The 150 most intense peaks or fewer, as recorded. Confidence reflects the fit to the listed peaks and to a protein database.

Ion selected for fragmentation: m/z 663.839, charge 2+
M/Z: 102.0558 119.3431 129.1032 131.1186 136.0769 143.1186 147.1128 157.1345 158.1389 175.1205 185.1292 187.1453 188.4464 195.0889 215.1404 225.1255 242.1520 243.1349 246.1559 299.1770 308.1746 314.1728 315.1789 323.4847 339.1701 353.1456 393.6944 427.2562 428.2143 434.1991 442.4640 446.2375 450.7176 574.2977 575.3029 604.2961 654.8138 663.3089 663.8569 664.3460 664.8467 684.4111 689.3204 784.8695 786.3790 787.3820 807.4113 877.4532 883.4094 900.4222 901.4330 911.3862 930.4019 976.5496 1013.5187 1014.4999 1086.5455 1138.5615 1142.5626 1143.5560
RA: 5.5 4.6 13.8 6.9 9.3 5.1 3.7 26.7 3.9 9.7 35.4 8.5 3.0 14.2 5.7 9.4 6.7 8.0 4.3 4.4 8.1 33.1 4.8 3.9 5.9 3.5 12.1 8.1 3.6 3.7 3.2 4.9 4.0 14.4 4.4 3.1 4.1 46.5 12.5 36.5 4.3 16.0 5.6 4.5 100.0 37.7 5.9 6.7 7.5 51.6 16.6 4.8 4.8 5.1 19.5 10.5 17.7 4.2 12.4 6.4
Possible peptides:
1) ALELNPDQAEAR	very strong, 99%
PTMs: none
Theoretical neutral mass: 1325.6575 Da
Explained intensity: 60%
Bonds covered: 9 of 11
From protein: Uncharacterized protein (C3Y92_05480, A0A4V0YQL5)
Protein positions: 234-245
Neutral mass: 1325.663 Da
Order taken from the database: A1-L2, A9-E10
Fragment ions:
175.1205,y1
246.1559,y2
446.2375,y4
574.2977,y5
689.3204,y6
786.3790,y7
393.6944,y7^2
900.4222,y8
450.7176,y8^2
1013.5187,y9
1142.5626,y10
185.1292,b2
314.1728,b3
427.2562,b4
883.4094,y8-17
157.1345,a2
215.1404,internal LE-28
225.1255,internal LE-18
243.1349,internal LE
102.0558,immonium E
158.1389,a2+i
315.1789,b3+i
575.3029,y5+i
787.3820,y7+i
901.4330,y8+i
1143.5560,y10+i

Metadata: Sample conditions: material: cells; genotype: wild type; treatment: electron donor: ethanol; dose: 20 mM; medium: sulfate basal medium with cobalt and vitamin B12; time: mid-exponential phase. Digestion of the proteins employed trypsin. Tandem mass spectra were obtained on Orbitrap Exploris 480 by means of HCD fragmentation.